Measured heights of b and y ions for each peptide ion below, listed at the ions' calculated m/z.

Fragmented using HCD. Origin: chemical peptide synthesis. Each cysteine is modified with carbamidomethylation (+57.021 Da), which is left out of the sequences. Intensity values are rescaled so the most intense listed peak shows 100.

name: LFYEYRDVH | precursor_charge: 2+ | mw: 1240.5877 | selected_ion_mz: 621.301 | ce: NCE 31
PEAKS
mz: 156.077 | rel_int: 88 | assignment: y1;
mz: 255.145 | rel_int: 38 | assignment: y2;
mz: 261.160 | rel_int: 42 | assignment: b2;
mz: 345.172 | rel_int: 3 | assignment: y5^2;
mz: 409.693 | rel_int: 3 | assignment: y6^2;
mz: 424.223 | rel_int: 5 | assignment: b3;
mz: 491.225 | rel_int: 41 | assignment: y7^2;
mz: 526.273 | rel_int: 7 | assignment: y4;
mz: 553.266 | rel_int: 3 | assignment: b4;
mz: 564.759 | rel_int: 40 | assignment: y8^2;
mz: 689.337 | rel_int: 30 | assignment: y5;
mz: 818.379 | rel_int: 36 | assignment: y6;
mz: 872.430 | rel_int: 3 | assignment: b6;
mz: 981.442 | rel_int: 100 | assignment: y7;
mz: 987.457 | rel_int: 49 | assignment: b7;
mz: 1086.526 | rel_int: 22 | assignment: b8;
mz: 1128.511 | rel_int: 17 | assignment: y8

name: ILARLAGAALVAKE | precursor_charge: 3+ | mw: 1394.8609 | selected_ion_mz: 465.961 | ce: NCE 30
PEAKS
mz: 148.060 | rel_int: 23 | assignment: y1;
mz: 223.634 | rel_int: 5 | assignment: y4^2;
mz: 227.175 | rel_int: 18 | assignment: b2;
mz: 276.155 | rel_int: 61 | assignment: y2;
mz: 280.176 | rel_int: 3 | assignment: y5^2;
mz: 284.202 | rel_int: 6 | assignment: b5^2;
mz: 347.193 | rel_int: 61 | assignment: y3;
mz: 383.750 | rel_int: 3 | assignment: b8^2;
mz: 419.269 | rel_int: 10 | assignment: b9^2;
mz: 446.261 | rel_int: 50 | assignment: y4;
mz: 454.314 | rel_int: 4 | assignment: b4;
mz: 525.345 | rel_int: 8 | assignment: b11^2;
mz: 549.835 | rel_int: 3 | assignment: y11^2;
mz: 559.345 | rel_int: 29 | assignment: y5;
mz: 567.398 | rel_int: 3 | assignment: b5;
mz: 585.354 | rel_int: 100 | assignment: y12^2;
mz: 630.382 | rel_int: 15 | assignment: y6;
mz: 638.435 | rel_int: 7 | assignment: b6;
mz: 641.896 | rel_int: 89 | assignment: y13^2;
mz: 695.456 | rel_int: 20 | assignment: b7;
mz: 758.441 | rel_int: 6 | assignment: y8;
mz: 766.493 | rel_int: 37 | assignment: b8;
mz: 837.531 | rel_int: 66 | assignment: b9;
mz: 950.615 | rel_int: 11 | assignment: b10

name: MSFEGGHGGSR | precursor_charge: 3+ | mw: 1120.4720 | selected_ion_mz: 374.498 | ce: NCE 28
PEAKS
mz: 175.119 | rel_int: 10 | assignment: y1;
mz: 219.080 | rel_int: 15 | assignment: b2;
mz: 257.130 | rel_int: 28 | assignment: y5^2;
mz: 262.151 | rel_int: 2 | assignment: y2;
mz: 285.641 | rel_int: 12 | assignment: y6^2;
mz: 314.152 | rel_int: 56 | assignment: y7^2;
mz: 319.172 | rel_int: 9 | assignment: y3;
mz: 376.194 | rel_int: 56 | assignment: y4;
mz: 378.673 | rel_int: 49 | assignment: y8^2;
mz: 452.207 | rel_int: 56 | assignment: y9^2;
mz: 495.723 | rel_int: 64 | assignment: y10^2;
mz: 513.253 | rel_int: 17 | assignment: y5;
mz: 570.274 | rel_int: 16 | assignment: y6;
mz: 627.296 | rel_int: 100 | assignment: y7;
mz: 756.338 | rel_int: 66 | assignment: y8

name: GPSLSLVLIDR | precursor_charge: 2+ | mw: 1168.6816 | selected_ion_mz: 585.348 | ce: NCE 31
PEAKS
mz: 155.081 | rel_int: 20 | assignment: b2;
mz: 175.119 | rel_int: 12 | assignment: y1;
mz: 242.114 | rel_int: 38 | assignment: b3;
mz: 290.146 | rel_int: 7 | assignment: y2;
mz: 355.198 | rel_int: 5 | assignment: b4;
mz: 403.230 | rel_int: 10 | assignment: y3;
mz: 442.230 | rel_int: 3 | assignment: b5;
mz: 516.314 | rel_int: 28 | assignment: y4;
mz: 555.314 | rel_int: 3 | assignment: b6;
mz: 556.837 | rel_int: 3 | assignment: y10^2;
mz: 615.382 | rel_int: 44 | assignment: y5;
mz: 654.382 | rel_int: 2 | assignment: b7;
mz: 728.466 | rel_int: 34 | assignment: y6;
mz: 767.466 | rel_int: 2 | assignment: b8;
mz: 815.499 | rel_int: 100 | assignment: y7;
mz: 928.583 | rel_int: 22 | assignment: y8;
mz: 1015.615 | rel_int: 32 | assignment: y9

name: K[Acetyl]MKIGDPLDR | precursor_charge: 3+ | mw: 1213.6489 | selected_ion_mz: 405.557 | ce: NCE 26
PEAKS
mz: 175.119 | rel_int: 17 | assignment: y1;
mz: 250.645 | rel_int: 94 | assignment: y4^2;
mz: 290.146 | rel_int: 24 | assignment: y2;
mz: 300.681 | rel_int: 2 | assignment: b5^2;
mz: 302.153 | rel_int: 12 | assignment: b2;
mz: 308.158 | rel_int: 4 | assignment: y5^2;
mz: 358.194 | rel_int: 38 | assignment: b6^2;
mz: 403.230 | rel_int: 43 | assignment: y3;
mz: 406.720 | rel_int: 8 | assignment: b7^2;
mz: 430.248 | rel_int: 8 | assignment: b3;
mz: 457.259 | rel_int: 8 | assignment: y8^2;
mz: 500.283 | rel_int: 100 | assignment: y4;
mz: 522.779 | rel_int: 8 | assignment: y9^2;
mz: 543.332 | rel_int: 9 | assignment: b4;
mz: 600.354 | rel_int: 14 | assignment: b5;
mz: 615.310 | rel_int: 3 | assignment: y5;
mz: 672.331 | rel_int: 9 | assignment: y6;
mz: 715.381 | rel_int: 25 | assignment: b6;
mz: 785.415 | rel_int: 6 | assignment: y7;
mz: 812.433 | rel_int: 1 | assignment: b7

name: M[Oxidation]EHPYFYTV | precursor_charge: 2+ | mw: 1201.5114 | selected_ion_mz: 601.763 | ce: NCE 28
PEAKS
mz: 110.071 | rel_int: 4 | assignment: immonium H;
mz: 118.086 | rel_int: 34 | assignment: y1;
mz: 219.134 | rel_int: 84 | assignment: y2;
mz: 277.085 | rel_int: 2 | assignment: b2;
mz: 337.634 | rel_int: 3 | assignment: b5^2;
mz: 382.197 | rel_int: 3 | assignment: y3;
mz: 411.168 | rel_int: 3 | assignment: b6^2;
mz: 414.144 | rel_int: 32 | assignment: b3;
mz: 492.700 | rel_int: 3 | assignment: b7^2;
mz: 543.224 | rel_int: 12 | assignment: b8^2;
mz: 674.260 | rel_int: 21 | assignment: b5;
mz: 821.329 | rel_int: 100 | assignment: b6;
mz: 984.392 | rel_int: 96 | assignment: b7;
mz: 1085.440 | rel_int: 20 | assignment: b8

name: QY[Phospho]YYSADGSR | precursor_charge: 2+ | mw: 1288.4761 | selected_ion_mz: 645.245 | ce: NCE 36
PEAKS
mz: 175.119 | rel_int: 33 | assignment: y1;
mz: 262.151 | rel_int: 7 | assignment: y2;
mz: 319.172 | rel_int: 100 | assignment: y3;
mz: 372.096 | rel_int: 17 | assignment: b2;
mz: 434.199 | rel_int: 31 | assignment: y4;
mz: 505.237 | rel_int: 28 | assignment: y5;
mz: 535.159 | rel_int: 6 | assignment: b3;
mz: 592.269 | rel_int: 76 | assignment: y6;
mz: 755.332 | rel_int: 49 | assignment: y7;
mz: 918.395 | rel_int: 44 | assignment: y8;
mz: 1161.425 | rel_int: 7 | assignment: y9

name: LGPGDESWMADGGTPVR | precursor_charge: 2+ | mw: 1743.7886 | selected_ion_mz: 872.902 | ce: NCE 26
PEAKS
mz: 175.119 | rel_int: 4 | assignment: y1;
mz: 371.240 | rel_int: 9 | assignment: y3;
mz: 440.214 | rel_int: 10 | assignment: b5;
mz: 472.288 | rel_int: 2 | assignment: y4;
mz: 569.257 | rel_int: 3 | assignment: b6;
mz: 586.331 | rel_int: 16 | assignment: y6;
mz: 656.289 | rel_int: 2 | assignment: b7;
mz: 701.358 | rel_int: 10 | assignment: y7;
mz: 772.395 | rel_int: 21 | assignment: y8;
mz: 787.849 | rel_int: 100 | assignment: y15^2;
mz: 816.360 | rel_int: 32 | assignment: y16^2;
mz: 842.368 | rel_int: 2 | assignment: b8;
mz: 903.435 | rel_int: 21 | assignment: y9;
mz: 1044.446 | rel_int: 3 | assignment: b10;
mz: 1089.515 | rel_int: 17 | assignment: y10;
mz: 1159.472 | rel_int: 5 | assignment: b11;
mz: 1176.547 | rel_int: 20 | assignment: y11;
mz: 1305.589 | rel_int: 11 | assignment: y12;
mz: 1374.563 | rel_int: 3 | assignment: b14;
mz: 1420.616 | rel_int: 5 | assignment: y13;
mz: 1477.638 | rel_int: 4 | assignment: y14

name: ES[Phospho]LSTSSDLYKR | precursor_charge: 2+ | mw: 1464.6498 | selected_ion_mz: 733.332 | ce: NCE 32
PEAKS
mz: 175.119 | rel_int: 40 | assignment: y1;
mz: 303.214 | rel_int: 16 | assignment: y2;
mz: 434.730 | rel_int: 9 | assignment: y7^2;
mz: 466.277 | rel_int: 25 | assignment: y3;
mz: 485.254 | rel_int: 24 | assignment: y8^2;
mz: 528.770 | rel_int: 42 | assignment: y9^2;
mz: 579.361 | rel_int: 35 | assignment: y4;
mz: 585.312 | rel_int: 7 | assignment: y10^2;
mz: 694.388 | rel_int: 23 | assignment: y5;
mz: 781.420 | rel_int: 54 | assignment: y6;
mz: 868.452 | rel_int: 100 | assignment: y7;
mz: 969.500 | rel_int: 73 | assignment: y8;
mz: 1056.532 | rel_int: 96 | assignment: y9;
mz: 1169.616 | rel_int: 4 | assignment: y10

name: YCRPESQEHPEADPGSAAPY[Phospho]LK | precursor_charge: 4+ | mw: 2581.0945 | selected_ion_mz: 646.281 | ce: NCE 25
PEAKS
mz: 300.643 | rel_int: 23 | assignment: y4^2;
mz: 336.162 | rel_int: 8 | assignment: y5^2;
mz: 371.680 | rel_int: 2 | assignment: y6^2;
mz: 415.196 | rel_int: 2 | assignment: y7^2;
mz: 492.234 | rel_int: 3 | assignment: y9^2;
mz: 503.227 | rel_int: 2 | assignment: y3;
mz: 533.888 | rel_int: 3 | assignment: b13^3;
mz: 566.239 | rel_int: 2 | assignment: b14^3;
mz: 585.246 | rel_int: 3 | assignment: b15^3;
mz: 594.249 | rel_int: 2 | assignment: b9^2;
mz: 600.279 | rel_int: 100 | assignment: y4;
mz: 614.257 | rel_int: 6 | assignment: b16^3;
mz: 671.316 | rel_int: 22 | assignment: y5;
mz: 742.354 | rel_int: 9 | assignment: y6;
mz: 742.815 | rel_int: 2 | assignment: b12^2;
mz: 800.328 | rel_int: 58 | assignment: b13^2;
mz: 829.386 | rel_int: 4 | assignment: y7;
mz: 848.855 | rel_int: 2 | assignment: b14^2;
mz: 877.365 | rel_int: 28 | assignment: b15^2;
mz: 886.407 | rel_int: 1 | assignment: y8;
mz: 920.881 | rel_int: 25 | assignment: b16^2;
mz: 921.388 | rel_int: 20 | assignment: b7;
mz: 956.400 | rel_int: 24 | assignment: b17^2;
mz: 991.919 | rel_int: 7 | assignment: b18^2;
mz: 1187.490 | rel_int: 2 | assignment: b9

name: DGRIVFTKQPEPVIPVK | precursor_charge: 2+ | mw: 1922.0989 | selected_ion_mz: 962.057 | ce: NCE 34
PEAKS
mz: 147.113 | rel_int: 37 | assignment: y1;
mz: 246.181 | rel_int: 13 | assignment: y2;
mz: 329.157 | rel_int: 6 | assignment: b3;
mz: 343.234 | rel_int: 100 | assignment: y3;
mz: 442.241 | rel_int: 4 | assignment: b4;
mz: 456.318 | rel_int: 12 | assignment: y4;
mz: 523.293 | rel_int: 10 | assignment: b9^2;
mz: 541.309 | rel_int: 12 | assignment: b5;
mz: 571.819 | rel_int: 4 | assignment: b10^2;
mz: 636.341 | rel_int: 8 | assignment: b11^2;
mz: 652.439 | rel_int: 8 | assignment: y6;
mz: 684.867 | rel_int: 9 | assignment: b12^2;
mz: 688.378 | rel_int: 10 | assignment: b6;
mz: 734.401 | rel_int: 16 | assignment: b13^2;
mz: 789.425 | rel_int: 14 | assignment: b7;
mz: 790.943 | rel_int: 12 | assignment: b14^2;
mz: 878.535 | rel_int: 5 | assignment: y8;
mz: 889.004 | rel_int: 3 | assignment: b16^2;
mz: 904.543 | rel_int: 5 | assignment: y16^2;
mz: 917.520 | rel_int: 14 | assignment: b8;
mz: 1045.579 | rel_int: 24 | assignment: b9;
mz: 1271.674 | rel_int: 18 | assignment: b11;
mz: 1580.880 | rel_int: 6 | assignment: b14

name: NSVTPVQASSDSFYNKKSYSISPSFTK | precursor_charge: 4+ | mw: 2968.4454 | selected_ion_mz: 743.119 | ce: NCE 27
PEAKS
mz: 147.113 | rel_int: 2 | assignment: y1;
mz: 202.082 | rel_int: 25 | assignment: b2;
mz: 248.160 | rel_int: 2 | assignment: y2;
mz: 301.151 | rel_int: 26 | assignment: b3;
mz: 395.229 | rel_int: 1 | assignment: y3;
mz: 402.198 | rel_int: 16 | assignment: b4;
mz: 579.314 | rel_int: 6 | assignment: y5;
mz: 598.320 | rel_int: 1 | assignment: b6;
mz: 622.830 | rel_int: 2 | assignment: y11^2;
mz: 628.656 | rel_int: 1 | assignment: y16^3;
mz: 666.346 | rel_int: 7 | assignment: y6;
mz: 725.020 | rel_int: 3 | assignment: y19^3;
mz: 748.699 | rel_int: 3 | assignment: y20^3;
mz: 779.430 | rel_int: 3 | assignment: y7;
mz: 791.385 | rel_int: 9 | assignment: y21^3;
mz: 856.759 | rel_int: 100 | assignment: y23^3;
mz: 866.462 | rel_int: 7 | assignment: y8;
mz: 884.447 | rel_int: 6 | assignment: b9;
mz: 890.441 | rel_int: 84 | assignment: y24^3;
mz: 923.464 | rel_int: 10 | assignment: y25^3;
mz: 942.481 | rel_int: 6 | assignment: y16^2;
mz: 952.475 | rel_int: 2 | assignment: y26^3;
mz: 999.994 | rel_int: 3 | assignment: y17^2;
mz: 1029.525 | rel_int: 4 | assignment: y9;
mz: 1043.510 | rel_int: 8 | assignment: y18^2;
mz: 1087.026 | rel_int: 15 | assignment: y19^2;
mz: 1116.557 | rel_int: 6 | assignment: y10;
mz: 1122.545 | rel_int: 22 | assignment: y20^2;
mz: 1186.574 | rel_int: 18 | assignment: y21^2;
mz: 1236.108 | rel_int: 3 | assignment: y22^2;
mz: 1244.652 | rel_int: 2 | assignment: y11;
mz: 1284.635 | rel_int: 6 | assignment: y23^2

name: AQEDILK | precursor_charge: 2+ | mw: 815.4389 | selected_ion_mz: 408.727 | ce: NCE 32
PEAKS
mz: 147.113 | rel_int: 62 | assignment: y1;
mz: 200.103 | rel_int: 46 | assignment: b2;
mz: 260.197 | rel_int: 87 | assignment: y2;
mz: 329.146 | rel_int: 3 | assignment: b3;
mz: 373.208 | rel_int: 2 | assignment: y6^2;
mz: 373.281 | rel_int: 32 | assignment: y3;
mz: 444.173 | rel_int: 5 | assignment: b4;
mz: 488.308 | rel_int: 31 | assignment: y4;
mz: 557.257 | rel_int: 2 | assignment: b5;
mz: 617.350 | rel_int: 100 | assignment: y5;
mz: 745.409 | rel_int: 13 | assignment: y6